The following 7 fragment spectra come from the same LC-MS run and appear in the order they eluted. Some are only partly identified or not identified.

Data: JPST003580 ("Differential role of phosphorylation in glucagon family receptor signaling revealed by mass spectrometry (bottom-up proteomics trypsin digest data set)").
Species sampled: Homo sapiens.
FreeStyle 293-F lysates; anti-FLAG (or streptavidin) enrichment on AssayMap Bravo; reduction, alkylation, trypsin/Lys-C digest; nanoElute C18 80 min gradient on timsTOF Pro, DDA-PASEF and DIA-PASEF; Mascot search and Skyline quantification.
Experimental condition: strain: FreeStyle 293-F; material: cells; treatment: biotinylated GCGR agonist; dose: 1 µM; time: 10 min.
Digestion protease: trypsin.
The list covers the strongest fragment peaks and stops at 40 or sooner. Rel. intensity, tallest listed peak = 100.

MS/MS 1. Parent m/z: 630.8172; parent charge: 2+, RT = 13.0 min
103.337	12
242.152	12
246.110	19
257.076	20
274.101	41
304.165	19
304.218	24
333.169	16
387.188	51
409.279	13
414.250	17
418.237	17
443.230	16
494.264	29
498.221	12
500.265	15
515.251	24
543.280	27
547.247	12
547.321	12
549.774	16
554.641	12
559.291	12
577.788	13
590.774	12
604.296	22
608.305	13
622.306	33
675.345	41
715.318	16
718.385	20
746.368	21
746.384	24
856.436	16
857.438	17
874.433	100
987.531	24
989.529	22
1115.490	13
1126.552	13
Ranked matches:
#1 (+57.02)-SEIQAEQDRK (0.60)
#2 SE(+57.02)IQAEQDRK (0.05)
Peaks accounted for (best match):
internal IQ 242.152
a2 246.110
b2 274.101
b3 387.188
y3 418.237
y8²⁺ 494.264
b4-NH3 498.221
b4 515.251
y9-H2O²⁺ 549.774
prec-NH3²⁺ 622.306
y5 675.345
b6 715.318
y6 746.384
y7-H2O 856.436
y7-H2O isotope 857.438
y7 874.433
y8 987.531

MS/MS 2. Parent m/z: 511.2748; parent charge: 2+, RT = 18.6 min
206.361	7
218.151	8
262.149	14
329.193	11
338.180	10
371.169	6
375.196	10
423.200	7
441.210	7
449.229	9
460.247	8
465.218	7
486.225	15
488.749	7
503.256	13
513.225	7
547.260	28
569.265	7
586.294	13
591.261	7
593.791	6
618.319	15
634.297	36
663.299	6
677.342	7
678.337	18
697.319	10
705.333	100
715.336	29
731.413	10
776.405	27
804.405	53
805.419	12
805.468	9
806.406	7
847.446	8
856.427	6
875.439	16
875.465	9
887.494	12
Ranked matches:
#1 (+57.02)-RAFDSAVAK (0.50)
#2 RAFD(+57.02)SAVAK (0.05)
Peaks accounted for (best match):
y2 218.151
b4 547.260
b5 634.297
a6 677.342
b6 705.333
a7 776.405
b7 804.405
a8 847.446
b8 875.439

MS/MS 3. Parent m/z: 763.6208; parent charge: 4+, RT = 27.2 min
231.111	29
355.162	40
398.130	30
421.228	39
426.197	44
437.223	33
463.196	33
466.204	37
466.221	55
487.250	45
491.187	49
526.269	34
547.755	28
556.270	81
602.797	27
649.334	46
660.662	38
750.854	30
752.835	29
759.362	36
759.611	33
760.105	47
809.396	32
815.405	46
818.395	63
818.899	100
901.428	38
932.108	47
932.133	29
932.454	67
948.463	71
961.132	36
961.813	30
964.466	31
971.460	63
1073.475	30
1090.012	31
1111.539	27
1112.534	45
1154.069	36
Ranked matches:
#1 (+57.02)-NSSYVHGGVDASGKPQEAVYGQNDIHHK (0.35)
Peaks accounted for:
a2 231.111
internal PQE 355.162
y3 421.228
internal PQEA 426.197
y7-H2O²⁺ 437.223
internal YGQN 463.196
y8-NH3²⁺ 466.221
b4-H2O 491.187
y9-NH3²⁺ 547.755
y9²⁺ 556.270
y5 649.334
prec-NH3⁴⁺ 759.362
prec-NH3⁴⁺ isotope 759.611
y14-H2O²⁺ 809.396
y23³⁺ 815.405
y14²⁺ 818.395
y14²⁺ isotope 818.899
y8 948.463
b10 1073.475
y9 1111.539
y22²⁺ 1154.069

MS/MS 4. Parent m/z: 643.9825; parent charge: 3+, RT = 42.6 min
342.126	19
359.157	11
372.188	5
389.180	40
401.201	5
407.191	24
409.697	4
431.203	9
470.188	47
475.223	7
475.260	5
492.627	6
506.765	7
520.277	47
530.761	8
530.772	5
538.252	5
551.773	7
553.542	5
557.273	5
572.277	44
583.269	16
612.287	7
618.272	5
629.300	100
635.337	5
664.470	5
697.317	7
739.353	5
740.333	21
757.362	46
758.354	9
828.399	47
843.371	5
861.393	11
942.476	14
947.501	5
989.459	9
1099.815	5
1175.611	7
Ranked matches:
#1 (+57.02)-VSYIPDEQIAQGPENGR (0.70)
Peaks accounted for:
b3-H2O 389.180
b3 407.191
internal PDEQ 470.188
y4 475.223
b4 520.277
y5 572.277
internal PDEQI 583.269
y6 629.300
y13-NH3²⁺ 697.317
y7-H2O 739.353
y7-NH3 740.333
y7 757.362
y8 828.399
b7-H2O 843.371
b7 861.393
b8 989.459

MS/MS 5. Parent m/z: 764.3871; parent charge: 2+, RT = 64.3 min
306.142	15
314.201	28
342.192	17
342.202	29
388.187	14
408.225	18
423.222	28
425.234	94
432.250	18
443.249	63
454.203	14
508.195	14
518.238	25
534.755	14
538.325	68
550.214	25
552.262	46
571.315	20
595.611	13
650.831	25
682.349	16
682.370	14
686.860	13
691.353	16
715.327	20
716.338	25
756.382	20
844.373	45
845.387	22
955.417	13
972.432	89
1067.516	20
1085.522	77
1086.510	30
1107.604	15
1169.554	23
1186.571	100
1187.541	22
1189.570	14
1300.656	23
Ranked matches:
#1 (+57.02)-FTDSQFLVLMNR (0.40)
Peaks accounted for:
b2 306.142
b4 508.195
y9 1107.604

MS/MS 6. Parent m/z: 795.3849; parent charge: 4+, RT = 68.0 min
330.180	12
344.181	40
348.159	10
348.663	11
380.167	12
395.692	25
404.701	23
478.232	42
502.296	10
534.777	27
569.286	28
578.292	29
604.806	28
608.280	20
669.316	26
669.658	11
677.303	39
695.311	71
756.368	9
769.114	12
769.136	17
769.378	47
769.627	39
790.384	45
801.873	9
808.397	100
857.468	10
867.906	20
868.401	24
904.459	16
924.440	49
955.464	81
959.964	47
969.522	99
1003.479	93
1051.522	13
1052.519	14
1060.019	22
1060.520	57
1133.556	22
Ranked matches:
#1 HNQVESIFLSAIDMYGH(+57.02)QFC(+57.02)IENLQK (0.25)
#2 HNQVESIFLSAIDM(+57.02)YGHQFC(+57.02)IENLQK (0.05)
#3 HNQVESIFLSAID(+57.02)MYGHQFC(+57.02)IENLQK (0.05)
Peaks accounted for (best match):
b6²⁺ 348.159
b3 380.167
b7-H2O²⁺ 395.692
b7²⁺ 404.701
b8²⁺ 478.232
y4 502.296
b9²⁺ 534.777
b10-H2O²⁺ 569.286
b10²⁺ 578.292
b11-H2O²⁺ 604.806
b5 608.280
b6-H2O 677.303
b6 695.311
b7-H2O 790.384
b7 808.397
y7 904.459
b8 955.464
y16-H2O²⁺ 1003.479
y8 1051.522
y8 isotope 1052.519

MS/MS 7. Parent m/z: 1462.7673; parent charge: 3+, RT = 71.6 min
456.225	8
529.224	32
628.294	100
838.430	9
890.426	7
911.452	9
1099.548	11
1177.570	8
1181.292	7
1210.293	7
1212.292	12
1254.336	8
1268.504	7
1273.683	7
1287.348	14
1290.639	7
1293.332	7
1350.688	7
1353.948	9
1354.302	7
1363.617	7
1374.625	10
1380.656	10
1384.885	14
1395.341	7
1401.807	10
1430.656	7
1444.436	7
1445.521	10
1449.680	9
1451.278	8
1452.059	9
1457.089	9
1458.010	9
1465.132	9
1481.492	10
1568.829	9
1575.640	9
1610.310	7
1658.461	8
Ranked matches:
#1 (+57.02)-AAAEEVPIEPYNIPLSQAEVIQEGSDVTLVAWGTQVHVIR (0.40)
Peaks accounted for:
b5 529.224
b6 628.294
b8 838.430
prec-NH3³⁺ 1457.089